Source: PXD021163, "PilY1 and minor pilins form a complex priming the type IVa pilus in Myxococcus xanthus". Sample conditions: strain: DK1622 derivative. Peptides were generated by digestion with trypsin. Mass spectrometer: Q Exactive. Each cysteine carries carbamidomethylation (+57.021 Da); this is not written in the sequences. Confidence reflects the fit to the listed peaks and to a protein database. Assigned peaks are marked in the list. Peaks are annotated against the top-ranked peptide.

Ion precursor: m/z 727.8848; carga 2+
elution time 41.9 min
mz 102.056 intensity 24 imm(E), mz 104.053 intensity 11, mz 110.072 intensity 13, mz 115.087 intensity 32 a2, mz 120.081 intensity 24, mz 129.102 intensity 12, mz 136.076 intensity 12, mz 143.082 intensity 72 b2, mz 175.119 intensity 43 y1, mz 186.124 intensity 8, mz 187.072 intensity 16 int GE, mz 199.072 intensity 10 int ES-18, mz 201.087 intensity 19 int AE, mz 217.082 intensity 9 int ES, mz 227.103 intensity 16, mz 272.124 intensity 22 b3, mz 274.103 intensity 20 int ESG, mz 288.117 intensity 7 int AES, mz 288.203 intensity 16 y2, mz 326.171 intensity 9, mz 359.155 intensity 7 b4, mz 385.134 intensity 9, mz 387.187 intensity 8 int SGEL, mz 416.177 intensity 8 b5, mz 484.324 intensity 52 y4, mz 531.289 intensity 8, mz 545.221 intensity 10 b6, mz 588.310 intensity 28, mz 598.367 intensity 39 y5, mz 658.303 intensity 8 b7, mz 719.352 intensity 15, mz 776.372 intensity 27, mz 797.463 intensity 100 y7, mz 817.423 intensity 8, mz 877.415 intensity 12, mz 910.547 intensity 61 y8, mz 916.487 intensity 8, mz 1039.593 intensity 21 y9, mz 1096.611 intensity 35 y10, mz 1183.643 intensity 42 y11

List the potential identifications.
AAESGELAQNPVLR
Confidence: 0.99
Probably mixed in: LYQEHGEDSFTTGMGGEAVR (3+, m/z 728.66): y5 531.289, y6 588.310, y7 719.352, y8 776.372, y9 877.415